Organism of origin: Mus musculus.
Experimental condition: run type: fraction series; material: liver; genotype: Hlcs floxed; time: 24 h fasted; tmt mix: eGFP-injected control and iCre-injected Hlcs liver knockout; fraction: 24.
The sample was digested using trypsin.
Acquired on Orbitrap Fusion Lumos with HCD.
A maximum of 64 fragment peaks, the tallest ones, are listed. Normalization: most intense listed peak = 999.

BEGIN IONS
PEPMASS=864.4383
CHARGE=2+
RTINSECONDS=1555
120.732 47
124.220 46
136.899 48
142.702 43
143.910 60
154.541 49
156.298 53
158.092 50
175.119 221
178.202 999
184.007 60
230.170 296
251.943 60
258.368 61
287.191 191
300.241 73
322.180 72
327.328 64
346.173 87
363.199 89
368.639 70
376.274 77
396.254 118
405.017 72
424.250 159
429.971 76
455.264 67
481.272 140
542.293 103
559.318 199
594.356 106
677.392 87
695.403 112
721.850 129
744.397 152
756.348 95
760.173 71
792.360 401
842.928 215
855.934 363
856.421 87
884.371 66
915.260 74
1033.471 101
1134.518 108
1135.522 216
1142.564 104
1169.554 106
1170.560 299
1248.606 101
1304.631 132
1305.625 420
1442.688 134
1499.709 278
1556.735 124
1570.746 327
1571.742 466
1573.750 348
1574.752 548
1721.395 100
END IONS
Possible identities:
* [+229.1629]-GHGLTC[+57.0215]EGQPVTSR, near certain
PTMs: a TMT 6/10/11-plex tag on the N-terminus and carbamidomethylation on C6 | Formula: C68[13C]4H119N22[15N]O24S | Theoretical neutral mass: 1726.8624 Da | Explained intensity: 29% | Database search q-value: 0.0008 | Protein match: FGGY carbohydrate kinase domain-containing protein (Fggy, A2AJL3) | Location: 276-289 | Species: Mus musculus | Observed mass: 1726.862 Da | Order not fixed by the main ion series: C6-E7, G8-Q9, P10-V11, T12-S13
Explained peaks:
- intact tag, 230.170
- y1, 175.119
- y5, 559.318
- b1, 287.191
- b2, 424.250
- y7, 744.397
- b3, 481.272
- y12, 1304.631
- a2, 396.254
- b5, 695.403
- y10, 1134.518
- b4, 594.356
- b9, 1169.554
- y5-NH3, 542.293
- y9, 1033.471
- b10-H2O, 1248.606
- y3, 363.199
- b5-H2O, 677.392
- y3-NH3, 346.173
- y8-NH3, 856.421
- y1-NH3, 158.092